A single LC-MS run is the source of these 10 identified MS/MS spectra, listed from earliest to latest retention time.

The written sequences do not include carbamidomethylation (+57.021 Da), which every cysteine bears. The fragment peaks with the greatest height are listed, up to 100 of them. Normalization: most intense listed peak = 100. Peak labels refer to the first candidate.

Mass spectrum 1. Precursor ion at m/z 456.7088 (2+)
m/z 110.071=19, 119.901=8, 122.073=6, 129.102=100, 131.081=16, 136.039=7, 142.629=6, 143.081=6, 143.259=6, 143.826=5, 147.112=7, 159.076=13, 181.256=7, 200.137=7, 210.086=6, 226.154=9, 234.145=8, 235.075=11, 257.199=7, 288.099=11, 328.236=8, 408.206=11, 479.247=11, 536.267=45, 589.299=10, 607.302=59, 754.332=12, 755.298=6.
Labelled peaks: 129.102 (y1-H2O) | 607.302 (y7) | 536.267 (y6) | 131.081 (a2) | 159.076 (b2) | 754.332 (y8) | 288.099 (b3-H2O) | 235.075 (internal SM(+15.99)) | 479.247 (y5) | 408.206 (y4) | 589.299 (y7-H2O) | 234.145 (y2) | 147.112 (y1)
ID: ASM(+15.99)AGASSSK [99%]
Mass error: +1.3 ppm

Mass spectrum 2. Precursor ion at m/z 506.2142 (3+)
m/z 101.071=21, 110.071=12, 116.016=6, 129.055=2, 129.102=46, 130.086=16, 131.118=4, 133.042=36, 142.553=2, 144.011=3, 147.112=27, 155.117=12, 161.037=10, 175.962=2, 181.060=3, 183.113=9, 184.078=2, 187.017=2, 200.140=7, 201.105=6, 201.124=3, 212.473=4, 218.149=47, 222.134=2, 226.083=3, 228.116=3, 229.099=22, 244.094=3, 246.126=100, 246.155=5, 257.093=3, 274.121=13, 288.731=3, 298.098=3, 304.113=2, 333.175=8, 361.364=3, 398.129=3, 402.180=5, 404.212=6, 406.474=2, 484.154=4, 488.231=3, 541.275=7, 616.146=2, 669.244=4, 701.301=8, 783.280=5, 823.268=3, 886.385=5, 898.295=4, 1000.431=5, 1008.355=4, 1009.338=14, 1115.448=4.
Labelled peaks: 246.126 (a2) | 218.149 (y2) | 129.102 (y1-H2O) | 133.042 (a1) | 147.112 (y1) | 101.071 (imm. Q) | 130.086 (y1-NH3) | 274.121 (b2) | 110.071 (imm. H) | 333.175 (y3) | 701.301 (y6) | 200.140 (y2-H2O) | 541.275 (y5) | 404.212 (y4) | 886.385 (y8) | 402.180 (b3) | 1000.431 (y9) | 1115.448 (y10) | 244.094 (internal QD) | 201.124 (y2-NH3) | 298.098 (internal CH)
ID: CLQDNGQCHADAK [99%]
Mass error: +0.9 ppm

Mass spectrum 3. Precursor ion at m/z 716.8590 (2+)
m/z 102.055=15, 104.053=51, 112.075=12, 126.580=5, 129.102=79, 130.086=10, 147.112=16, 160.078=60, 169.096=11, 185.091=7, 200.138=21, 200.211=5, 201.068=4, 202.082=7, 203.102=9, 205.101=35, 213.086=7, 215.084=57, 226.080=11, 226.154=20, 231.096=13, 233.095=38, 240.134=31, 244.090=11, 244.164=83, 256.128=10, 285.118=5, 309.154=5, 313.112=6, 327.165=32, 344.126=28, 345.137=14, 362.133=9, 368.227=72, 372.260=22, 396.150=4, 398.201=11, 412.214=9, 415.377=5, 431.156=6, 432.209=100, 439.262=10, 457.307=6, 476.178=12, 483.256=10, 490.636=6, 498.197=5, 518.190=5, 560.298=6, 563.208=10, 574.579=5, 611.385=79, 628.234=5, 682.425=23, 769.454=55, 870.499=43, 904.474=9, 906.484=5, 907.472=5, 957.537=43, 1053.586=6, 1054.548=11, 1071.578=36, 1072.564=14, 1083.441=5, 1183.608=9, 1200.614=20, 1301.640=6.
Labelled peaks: 244.164 (y2) | 129.102 (y1-H2O) | 611.385 (y6) | 368.227 (internal PAAK) | 215.084 (b2-H2O) | 769.454 (y8) | 104.053 (imm. M) | 870.499 (y9) | 957.537 (y10) | 233.095 (b2) | 1071.578 (y11) | 205.101 (a2) | 327.165 (internal SAPA) | 240.134 (internal APA) | 344.126 (b3-H2O) | 682.425 (y7) | 372.260 (y3) | 200.138 (internal AK) | 1200.614 (y12) | 226.154 (y2-H2O) | 147.112 (y1) | 102.055 (imm. E) | 345.137 (internal TEN) | 231.096 (internal TE) | 476.178 (b4) | 244.090 (internal EN) | 1054.548 (y11-NH3) | 226.080 (internal EN-H2O) | 169.096 (internal AP) | 130.086 (y1-NH3) | 256.128 (internal SAP) | 563.208 (b5) | 362.133 (b3) | 203.102 (internal TE-CO) | 1183.608 (y12-NH3) | 202.082 (internal NS) | 213.086 (internal TE-H2O)
ID: MTENSTSAPAAKPK [99%]
Mass error: +0.5 ppm

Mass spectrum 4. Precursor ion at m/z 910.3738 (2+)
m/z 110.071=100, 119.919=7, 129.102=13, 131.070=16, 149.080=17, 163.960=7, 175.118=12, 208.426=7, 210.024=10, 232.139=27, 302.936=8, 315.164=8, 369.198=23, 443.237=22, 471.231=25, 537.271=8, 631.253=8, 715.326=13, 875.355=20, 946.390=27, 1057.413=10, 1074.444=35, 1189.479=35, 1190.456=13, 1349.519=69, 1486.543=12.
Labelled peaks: 110.071 (imm. H) | 1349.519 (y11) | 1189.479 (y10) | 1074.444 (y9) | 232.139 (y2) | 946.390 (y8) | 471.231 (b4) | 369.198 (y3) | 443.237 (a4) | 875.355 (y7) | 715.326 (y6) | 175.118 (y1) | 1057.413 (y9-NH3)
ID: YGIHCDQACSCVHGR [99%]
Mass error: -1.0 ppm

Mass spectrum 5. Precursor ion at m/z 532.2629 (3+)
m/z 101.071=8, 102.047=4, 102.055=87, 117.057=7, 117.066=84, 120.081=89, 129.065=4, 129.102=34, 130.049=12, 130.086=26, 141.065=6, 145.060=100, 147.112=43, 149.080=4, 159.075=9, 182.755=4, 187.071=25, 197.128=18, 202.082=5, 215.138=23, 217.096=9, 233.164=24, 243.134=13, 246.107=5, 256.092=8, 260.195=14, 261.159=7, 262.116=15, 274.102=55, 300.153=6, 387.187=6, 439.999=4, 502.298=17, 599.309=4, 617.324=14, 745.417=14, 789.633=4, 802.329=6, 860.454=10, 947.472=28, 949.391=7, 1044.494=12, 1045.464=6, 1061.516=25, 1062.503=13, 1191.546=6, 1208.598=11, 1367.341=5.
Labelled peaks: 145.060 (b2) | 120.081 (imm. F) | 102.055 (imm. E) | 117.066 (a2) | 274.102 (b3) | 147.112 (y1) | 129.102 (y1-H2O) | 947.472 (y8) | 130.086 (y1-NH3) | 187.071 (internal GE) | 1061.516 (y9) | 233.164 (internal IF-CO) | 215.138 (internal EI-CO) | 502.298 (y4) | 262.116 (internal FN) | 260.195 (y2) | 617.324 (y5) | 745.417 (y6) | 243.134 (internal EI) | 1044.494 (y9-NH3) | 1208.598 (y10) | 860.454 (y7) | 159.075 (internal GE-CO) | 101.071 (imm. Q) | 256.092 (b3-H2O) | 261.159 (internal IF) | 300.153 (internal GEI) | 1191.546 (y10-NH3) | 387.187 (b4) | 246.107 (a3) | 202.082 (internal NS) | 599.309 (y5-H2O)
ID: SGEIFNSDKDNQIK [99%]
Mass error: +2.1 ppm

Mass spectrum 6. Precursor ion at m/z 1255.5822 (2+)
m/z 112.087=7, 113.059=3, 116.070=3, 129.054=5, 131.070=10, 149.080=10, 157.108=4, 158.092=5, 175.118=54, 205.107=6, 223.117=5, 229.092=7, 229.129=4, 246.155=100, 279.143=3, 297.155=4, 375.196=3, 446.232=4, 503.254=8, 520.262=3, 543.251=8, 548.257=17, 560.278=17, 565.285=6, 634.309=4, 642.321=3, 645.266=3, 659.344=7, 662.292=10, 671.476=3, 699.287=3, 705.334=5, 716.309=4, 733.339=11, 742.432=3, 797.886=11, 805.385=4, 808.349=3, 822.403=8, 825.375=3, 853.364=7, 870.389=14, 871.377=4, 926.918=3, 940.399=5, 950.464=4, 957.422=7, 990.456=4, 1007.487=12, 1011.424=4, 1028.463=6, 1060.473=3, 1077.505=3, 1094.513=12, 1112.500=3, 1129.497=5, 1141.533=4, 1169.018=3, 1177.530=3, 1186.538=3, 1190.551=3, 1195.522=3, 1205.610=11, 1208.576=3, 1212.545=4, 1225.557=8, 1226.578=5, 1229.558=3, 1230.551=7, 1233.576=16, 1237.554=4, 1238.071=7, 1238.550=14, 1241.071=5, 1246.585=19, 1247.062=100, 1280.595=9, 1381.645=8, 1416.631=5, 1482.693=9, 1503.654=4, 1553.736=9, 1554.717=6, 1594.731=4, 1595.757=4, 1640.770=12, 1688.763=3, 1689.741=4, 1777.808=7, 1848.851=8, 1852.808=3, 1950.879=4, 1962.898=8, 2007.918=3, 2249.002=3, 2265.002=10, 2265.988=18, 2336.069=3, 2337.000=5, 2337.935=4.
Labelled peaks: 1247.062 (parent-NH3++) | 246.155 (y2) | 175.118 (y1) | 1246.585 (parent-H2O++) | 2265.988 (b21 isotope) | 548.257 (b4) | 560.278 (y6) | 870.389 (b7) | 1007.487 (y10) | 1094.513 (y11) | 1640.770 (y16) | 733.339 (b6) | 662.292 (b5) | 2265.002 (b21) | 1280.595 (y12) | 1482.693 (y14) | 1553.736 (y15) | 822.403 (y8) | 1381.645 (y13) | 1962.898 (y19) | 543.251 (y6-NH3) | 503.254 (y5) | 1848.851 (y18) | 957.422 (b8) | 112.087 (imm. R-NH3) | 229.092 (b2) | 659.344 (y7) | 1777.808 (y17) | 853.364 (b7-NH3) | 1230.551 (b11) | 1028.463 (b9) | 1416.631 (b12) | 158.092 (y1-NH3) | 940.399 (b8-NH3) | 1129.497 (b10) | 1141.533 (y21++) | 1950.879 (b17) | 1212.545 (b11-H2O) | 1503.654 (b13) | 950.464 (y9) | 157.108 (y1-H2O) | 716.309 (b6-NH3) | 1011.424 (b9-NH3) | 446.232 (y4) | 990.456 (y10-NH3) | 805.385 (y8-NH3) | 229.129 (y2-NH3) | 375.196 (y3) | 642.321 (y7-NH3) | 1688.763 (b15) | 2336.069 (b22) | 645.266 (b5-NH3) | 2007.918 (b18) | 1077.505 (y11-NH3) | 520.262 (a4) | 1112.500 (b10-NH3)
ID: NNYRNAHSATTWSGQYVGGAEAR [99%]
Mass error: +0.6 ppm

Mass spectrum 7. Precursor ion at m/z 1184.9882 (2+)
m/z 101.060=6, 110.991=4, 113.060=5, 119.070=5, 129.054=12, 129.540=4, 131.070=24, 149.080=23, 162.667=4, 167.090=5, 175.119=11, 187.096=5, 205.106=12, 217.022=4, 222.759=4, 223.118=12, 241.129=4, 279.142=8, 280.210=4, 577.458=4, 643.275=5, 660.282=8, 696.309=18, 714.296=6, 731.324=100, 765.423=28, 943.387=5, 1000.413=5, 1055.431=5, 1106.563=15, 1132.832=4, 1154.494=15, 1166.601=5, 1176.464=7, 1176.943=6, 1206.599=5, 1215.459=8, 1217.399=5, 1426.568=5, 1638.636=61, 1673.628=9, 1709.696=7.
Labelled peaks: 731.324 (y6) | 1638.636 (b15) | 696.309 (b6) | 1154.494 (y11) | 175.119 (y1) | 1673.628 (y15) | 1215.459 (b10) | 660.282 (y5) | 1176.464 (parent-NH3++) | 1709.696 (b16) | 714.296 (y6-NH3) | 1000.413 (y9) | 1426.568 (b13) | 1055.431 (b9) | 943.387 (y8)
ID: GYFGRDCQACPGGPDAPCNNR [90%]
Mass error: +3.7 ppm

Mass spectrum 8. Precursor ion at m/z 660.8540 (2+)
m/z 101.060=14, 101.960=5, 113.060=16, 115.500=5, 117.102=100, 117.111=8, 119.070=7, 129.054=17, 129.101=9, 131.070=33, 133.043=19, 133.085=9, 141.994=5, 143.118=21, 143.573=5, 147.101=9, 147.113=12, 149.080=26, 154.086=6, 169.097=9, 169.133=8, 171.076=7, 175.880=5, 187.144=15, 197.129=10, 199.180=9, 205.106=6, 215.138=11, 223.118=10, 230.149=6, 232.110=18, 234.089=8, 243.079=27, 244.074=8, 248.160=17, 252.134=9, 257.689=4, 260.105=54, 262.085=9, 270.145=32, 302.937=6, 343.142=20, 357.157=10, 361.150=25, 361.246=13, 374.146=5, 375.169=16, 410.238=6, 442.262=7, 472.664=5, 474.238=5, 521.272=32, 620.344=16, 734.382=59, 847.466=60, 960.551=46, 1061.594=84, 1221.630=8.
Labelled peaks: 1061.594 (y9) | 847.466 (y7) | 734.382 (y6) | 260.105 (b2) | 960.551 (y8) | 521.272 (y4) | 361.150 (b3) | 343.142 (b3-H2O) | 133.043 (imm. C(cam)) | 232.110 (a2) | 248.160 (y2) | 620.344 (y5) | 375.169 (internal CTL) | 187.144 (internal TL-CO) | 361.246 (y3) | 147.113 (y1) | 215.138 (internal TL) | 197.129 (internal TL-H2O) | 357.157 (internal CTL-H2O) | 129.101 (y1-H2O) | 262.085 (internal CT) | 244.074 (internal CT-H2O) | 234.089 (internal CT-CO) | 1221.630 (y10) | 442.262 (internal TLIN) | 230.149 (y2-H2O) | 474.238 (b4) | 374.146 (internal NVC)
ID: VCTLINVCLTK [99%]
Mass error: -0.5 ppm

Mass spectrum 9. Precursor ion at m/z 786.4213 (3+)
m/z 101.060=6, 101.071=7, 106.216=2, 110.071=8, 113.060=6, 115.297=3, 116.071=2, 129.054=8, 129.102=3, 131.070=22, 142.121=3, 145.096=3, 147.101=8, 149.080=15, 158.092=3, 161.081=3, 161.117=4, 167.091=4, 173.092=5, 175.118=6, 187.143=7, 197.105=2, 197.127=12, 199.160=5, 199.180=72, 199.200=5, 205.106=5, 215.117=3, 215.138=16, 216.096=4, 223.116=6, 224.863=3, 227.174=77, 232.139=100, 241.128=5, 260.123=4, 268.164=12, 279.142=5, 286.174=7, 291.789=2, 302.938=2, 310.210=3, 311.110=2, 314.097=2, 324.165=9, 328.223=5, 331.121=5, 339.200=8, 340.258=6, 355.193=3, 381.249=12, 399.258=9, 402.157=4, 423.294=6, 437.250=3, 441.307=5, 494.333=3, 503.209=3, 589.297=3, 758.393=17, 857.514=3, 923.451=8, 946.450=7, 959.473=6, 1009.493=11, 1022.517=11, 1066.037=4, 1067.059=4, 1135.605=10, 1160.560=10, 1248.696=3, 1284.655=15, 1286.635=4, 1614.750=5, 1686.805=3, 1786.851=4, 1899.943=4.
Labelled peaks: 232.139 (y2) | 227.174 (b2) | 199.180 (a2) | 758.393 (y13++) | 215.138 (internal IT) | 268.164 (internal ITA-H2O) | 197.127 (internal IT-H2O) | 1009.493 (y18++) | 1160.560 (y10-NH3) | 399.258 (internal LITA) | 339.200 (internal PLQ) | 923.451 (y16++) | 286.174 (internal ITA) | 101.071 (imm. Q) | 187.143 (internal IT-CO) | 175.118 (y1) | 340.258 (b3) | 423.294 (b4-H2O) | 328.223 (internal LIT) | 441.307 (b4) | 173.092 (internal TA) | 331.121 (internal SQD) | 216.096 (internal SQ) | 402.157 (internal ASQD) | 260.123 (internal TAS) | 1066.037 (y19++) | 310.210 (internal LIT-H2O) | 589.297 (y10++) | 145.096 (internal TA-CO) | 494.333 (b5-H2O) | 158.092 (y1-NH3)
ID: LLITASQDPLQPTETRFVDGR [90%]
Mass error: +1.4 ppm

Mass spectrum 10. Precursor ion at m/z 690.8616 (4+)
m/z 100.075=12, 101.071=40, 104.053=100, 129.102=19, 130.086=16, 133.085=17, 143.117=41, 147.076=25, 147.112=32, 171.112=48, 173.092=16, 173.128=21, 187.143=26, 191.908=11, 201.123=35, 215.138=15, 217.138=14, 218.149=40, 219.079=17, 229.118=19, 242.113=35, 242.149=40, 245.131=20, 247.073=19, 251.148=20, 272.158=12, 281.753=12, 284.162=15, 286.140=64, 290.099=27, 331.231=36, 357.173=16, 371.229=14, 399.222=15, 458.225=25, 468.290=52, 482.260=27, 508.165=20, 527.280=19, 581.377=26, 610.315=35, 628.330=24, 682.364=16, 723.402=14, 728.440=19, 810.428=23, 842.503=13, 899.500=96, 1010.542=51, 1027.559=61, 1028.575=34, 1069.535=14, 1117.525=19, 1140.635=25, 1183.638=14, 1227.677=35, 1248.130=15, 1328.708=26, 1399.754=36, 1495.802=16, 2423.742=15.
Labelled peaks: 104.053 (imm. M) | 899.500 (y8) | 286.140 (b3) | 1027.559 (y9) | 468.290 (y4) | 1010.542 (y9-NH3) | 171.112 (b2) | 143.117 (a2) | 218.149 (y2) | 101.071 (imm. Q) | 242.149 (internal LQ) | 1399.754 (y13) | 331.231 (y3) | 1227.677 (y11) | 610.315 (b6-H2O) | 201.123 (y2-NH3) | 147.112 (y1) | 290.099 (internal SSD) | 1328.708 (y12) | 581.377 (y5) | 187.143 (internal TL-CO) | 1140.635 (y10) | 458.225 (internal DLQT) | 628.330 (b6) | 810.428 (b8-H2O) | 251.148 (internal LH) | 245.131 (internal ML) | 728.440 (y6) | 1117.525 (b11) | 229.118 (internal DL) | 129.102 (y1-H2O) | 527.280 (b5) | 247.073 (internal DM) | 219.079 (internal DM-CO) | 357.173 (internal DLQ) | 130.086 (y1-NH3) | 1495.802 (y14-NH3) | 173.092 (internal AT) | 399.222 (b4) | 215.138 (internal TL) | 217.138 (internal ML-CO) | 371.229 (a4) | 723.402 (b7-H2O)
ID: VADLQTLSSSDMLATSLQGNFLHLAK [99%]
Mass error: +0.3 ppm

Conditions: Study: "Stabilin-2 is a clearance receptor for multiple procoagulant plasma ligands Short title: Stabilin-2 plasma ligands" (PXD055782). The sample material stems from Homo sapiens. The study looks for plasma proteins cleared by the receptor stabilin-2, whose damaging variants are linked to venous thrombosis. Cells stably expressing stabilin-2 fused to TurboID were incubated with human plasma and biotin. Biotinylated proteins from endocytic vesicles were purified on streptavidin and identified by mass spectrometry to find stabilin-2 specific ligands. Sample conditions: material: cultured cells incubated with human plasma; treatment: human plasma and biotin (TurboID proximity labeling); extract: streptavidin pull-down of biotinylated proteins. Proteolytic enzyme: trypsin. The spectra come from Q Exactive, and fragmentation was by HCD.